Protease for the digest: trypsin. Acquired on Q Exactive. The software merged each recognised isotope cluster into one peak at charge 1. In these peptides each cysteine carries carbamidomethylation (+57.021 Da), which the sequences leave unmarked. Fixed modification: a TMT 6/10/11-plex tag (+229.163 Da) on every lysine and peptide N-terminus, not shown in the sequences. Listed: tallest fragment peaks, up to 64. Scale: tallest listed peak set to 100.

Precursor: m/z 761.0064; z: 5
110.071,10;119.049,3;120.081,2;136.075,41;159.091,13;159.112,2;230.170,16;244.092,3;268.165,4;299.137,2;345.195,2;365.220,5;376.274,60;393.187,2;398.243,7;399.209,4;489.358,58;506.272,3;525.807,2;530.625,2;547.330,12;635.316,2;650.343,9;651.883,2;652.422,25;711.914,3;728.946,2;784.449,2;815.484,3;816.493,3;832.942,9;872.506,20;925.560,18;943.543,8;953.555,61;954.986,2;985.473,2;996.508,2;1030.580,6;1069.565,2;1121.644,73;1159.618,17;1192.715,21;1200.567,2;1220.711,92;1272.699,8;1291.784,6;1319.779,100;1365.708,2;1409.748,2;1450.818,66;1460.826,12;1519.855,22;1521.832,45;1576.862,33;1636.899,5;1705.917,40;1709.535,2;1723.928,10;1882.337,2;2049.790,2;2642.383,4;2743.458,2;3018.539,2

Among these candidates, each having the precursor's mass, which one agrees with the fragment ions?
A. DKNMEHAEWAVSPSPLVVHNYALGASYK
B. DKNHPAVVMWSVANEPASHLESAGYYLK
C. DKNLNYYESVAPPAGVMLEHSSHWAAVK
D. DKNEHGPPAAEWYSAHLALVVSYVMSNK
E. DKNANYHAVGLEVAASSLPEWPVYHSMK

B. Matching the b and y ions to the spectrum gives 3 for A, 22 for B, 5 for C, 3 for D and 3 for E.

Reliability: 0.99
Fragment assignments:
110.071,imm(H)
136.075,imm(Y)
159.091,imm(W)
230.170,tag ion
244.092,int(NE)
268.165,int(PAV)
345.195,b1
376.274,y1
393.187,int(PASH)
489.358,y2
506.272,int(PASHL)
525.807,b5++
635.316,int(PASHLE)
651.883,b8-NH3++
652.422,y3
815.484,y4
816.493,b3
832.942,y13++
872.506,y5
925.560,a4
943.543,y6
953.555,b4
1030.580,y7
1121.644,b6
1159.618,y8
1192.715,a7
1220.711,b7
1272.699,y9
1291.784,a8
1319.779,b8
1409.748,y10
1450.818,b9
1636.899,b10
1705.917,b11-H2O
1723.928,b11
2642.383,b20